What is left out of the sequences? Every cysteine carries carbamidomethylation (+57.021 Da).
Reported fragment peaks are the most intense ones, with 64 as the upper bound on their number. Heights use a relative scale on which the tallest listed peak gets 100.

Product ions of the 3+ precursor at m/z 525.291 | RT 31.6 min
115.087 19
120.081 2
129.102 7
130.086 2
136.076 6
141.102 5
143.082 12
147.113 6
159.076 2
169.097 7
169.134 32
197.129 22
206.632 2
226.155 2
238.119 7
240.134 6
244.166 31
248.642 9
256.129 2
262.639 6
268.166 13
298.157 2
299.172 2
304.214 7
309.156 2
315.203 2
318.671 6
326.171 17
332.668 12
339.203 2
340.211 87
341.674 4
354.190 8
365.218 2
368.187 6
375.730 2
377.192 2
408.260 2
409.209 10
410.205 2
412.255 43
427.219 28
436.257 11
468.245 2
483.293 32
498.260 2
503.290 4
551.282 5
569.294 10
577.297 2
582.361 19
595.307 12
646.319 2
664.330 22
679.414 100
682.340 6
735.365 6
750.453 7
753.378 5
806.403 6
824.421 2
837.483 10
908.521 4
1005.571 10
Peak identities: 147.113: y1; 244.166: y2; 315.203: y3; 412.255: y4; 206.632: y4(2+); 483.293: y5; 582.361: y6; 679.414: y7; 340.211: y7(2+); 750.453: y8; 375.730: y8(2+); 837.483: y9; 908.521: y10; 1005.571: y11; 503.290: y11(2+); 143.082: b2; 240.134: b3; 339.203: b4; 468.245: b5; 569.294: b6; 824.421: b9; 129.102: y1-H2O; 130.086: y1-NH3; 226.155: y2-H2O; 551.282: b6-H2O; 806.403: b9-H2O; 115.087: a2; 141.102: internal AP-CO; 159.076: internal AS; 169.097: internal AP; 169.134: internal PV-CO; 197.129: internal PV; 238.119: internal PAS-H2O; 256.129: internal PAS; 268.166: internal APV; 326.171: internal PVE; 365.218: internal PVAP; 427.219: internal PVET; 436.257: internal PVAPA; 595.307: internal PVETPA
Likeliest peptide: AAPVETPASAPVAPAPK [0.99]
Mods: none | Elemental formula: C71H116N18O22 | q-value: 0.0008 | Species: Synechocystis sp.

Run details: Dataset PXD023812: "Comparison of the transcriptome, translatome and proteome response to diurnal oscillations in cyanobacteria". The sample analysed here came from Synechocystis sp. PCC 6803 substr. GT-I. Recorded for this sample: strain: PCC 6803 substrain GT-I; material: cells; medium: BG-11; setting: turbidostat photobioreactor, artificial day-night light regime, 7% CO2. Proteolysis was carried out with trypsin. Which instrument and fragmentation? Q Exactive HF and HCD.